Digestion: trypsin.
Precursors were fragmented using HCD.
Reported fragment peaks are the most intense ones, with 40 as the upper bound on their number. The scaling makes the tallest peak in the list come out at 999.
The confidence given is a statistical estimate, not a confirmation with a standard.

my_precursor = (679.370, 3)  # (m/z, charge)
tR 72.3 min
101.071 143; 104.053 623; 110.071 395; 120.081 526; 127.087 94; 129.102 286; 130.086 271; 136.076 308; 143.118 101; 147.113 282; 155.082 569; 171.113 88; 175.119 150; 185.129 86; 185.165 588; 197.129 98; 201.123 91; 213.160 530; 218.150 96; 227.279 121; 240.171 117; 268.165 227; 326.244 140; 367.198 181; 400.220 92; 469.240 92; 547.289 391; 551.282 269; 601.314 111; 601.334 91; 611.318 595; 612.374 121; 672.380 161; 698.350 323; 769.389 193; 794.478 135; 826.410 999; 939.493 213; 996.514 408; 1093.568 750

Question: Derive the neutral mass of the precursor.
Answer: (m/z − 1.00728) × 3 = 2035.088 Da.

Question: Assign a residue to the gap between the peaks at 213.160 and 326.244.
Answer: The gap amounts to 113.084; the matching residue is leucine or isoleucine (L/I) at residue mass 113.084.

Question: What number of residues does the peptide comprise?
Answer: Residues: 21.

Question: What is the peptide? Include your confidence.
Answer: LVIATGGLSMPGLGASPFGYK
Reliability: very high, 99%

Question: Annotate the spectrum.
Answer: 826.410 (y8+), 1093.568 (y11+), 104.053 (M immonium), 611.318 (y5+), 185.165 (a2+), 155.082 (internal PG), 213.160 (b2+), 120.081 (F immonium), 996.514 (y10+), 547.289 (y11++), 698.350 (y6+), 136.076 (Y immonium), 129.102 (y1-H2O+), 147.113 (y1+), 130.086 (y1-NH3+), 268.165 (internal PGL), 939.493 (y9+), 769.389 (y7+), 367.198 (y3+), 326.244 (b3+), 794.478 (b9-H2O+), 612.374 (b7+), 143.118 (internal GL-CO), 127.087 (internal PG-CO), 201.123 (internal LS), 171.113 (internal GL), 185.129 (internal IA)

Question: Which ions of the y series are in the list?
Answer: y1, y3, y5, y6, y7, y8, y9, y10 and y11.

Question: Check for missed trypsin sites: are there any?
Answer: None.

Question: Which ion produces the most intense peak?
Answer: For m/z 826.410, the assignment is y8+: the last 8 residues (GASPFGYK), charge 1+.